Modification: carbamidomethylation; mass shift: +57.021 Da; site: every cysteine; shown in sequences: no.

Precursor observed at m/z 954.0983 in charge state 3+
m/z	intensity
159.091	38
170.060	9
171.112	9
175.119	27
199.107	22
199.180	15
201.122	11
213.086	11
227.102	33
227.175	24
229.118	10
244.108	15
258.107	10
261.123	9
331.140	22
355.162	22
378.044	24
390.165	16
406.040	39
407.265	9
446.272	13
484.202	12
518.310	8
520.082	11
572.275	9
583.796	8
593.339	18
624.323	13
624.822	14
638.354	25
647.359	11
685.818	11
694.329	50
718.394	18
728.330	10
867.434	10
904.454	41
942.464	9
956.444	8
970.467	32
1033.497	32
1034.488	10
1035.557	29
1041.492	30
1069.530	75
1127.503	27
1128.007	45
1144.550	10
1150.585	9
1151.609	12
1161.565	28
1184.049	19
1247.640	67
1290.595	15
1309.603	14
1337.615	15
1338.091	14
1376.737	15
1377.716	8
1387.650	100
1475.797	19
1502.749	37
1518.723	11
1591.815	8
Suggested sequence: WGSYLGDGYEAQTYPDSQNLFTLGR plus a sodium ion in place of a proton (+21.982 Da), site not determined
Est. probability: 90%
Neutral mass: 2859.273 Da
Ion assignments:
159.091	38	Imm-W
170.060	9	n/a
171.112	9	n/a
175.119	27	y1
199.107	22	n/a
199.180	15	n/a
201.122	11	n/a
213.086	11	n/a
227.102	33	n/a
227.175	24	n/a
229.118	10	n/a
244.108	15	b2
258.107	10	n/a
261.123	9	n/a
331.140	22	b3
355.162	22	n/a
378.044	24	n/a
390.165	16	n/a
406.040	39	n/a
407.265	9	n/a
446.272	13	y4
484.202	12	n/a
518.310	8	n/a
520.082	11	n/a
572.275	9	n/a
583.796	8	n/a
593.339	18	y5
624.323	13	y11^2
624.822	14	y11^2 iso1
638.354	25	n/a
647.359	11	n/a
685.818	11	n/a
694.329	50	n/a
718.394	18	n/a
728.330	10	n/a
867.434	10	n/a
904.454	41	n/a
942.464	9	n/a
956.444	8	n/a
970.467	32	n/a
1033.497	32	n/a
1034.488	10	n/a
1035.557	29	y9
1041.492	30	n/a
1069.530	75	n/a
1127.503	27	y20^2
1128.007	45	y20^2 iso1
1144.550	10	n/a
1150.585	9	y10
1151.609	12	n/a
1161.565	28	n/a
1184.049	19	y21^2
1247.640	67	y11
1290.595	15	n/a
1309.603	14	n/a
1337.615	15	y24^2
1338.091	14	n/a
1376.737	15	n/a
1377.716	8	n/a
1387.650	100	n/a
1475.797	19	n/a
1502.749	37	n/a
1518.723	11	n/a
1591.815	8	n/a

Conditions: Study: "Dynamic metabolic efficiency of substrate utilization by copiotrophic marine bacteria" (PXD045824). The study's record names Alteromonas macleodii and Ruegeria pomeroyi DSS-3. Protein extracts, tryptic digest; trap and C18 Reprosil-Gold nanoLC column, 190 min formic acid/acetonitrile gradient; Orbitrap Fusion, orbitrap MS1 at 240000 resolution, data-dependent ion-trap MS/MS, label-free. Conditions of this sample: strain: DSS-3; material: cells; medium: glucose + acetate. The peptides result from digestion with trypsin. Spectra from Orbitrap Fusion.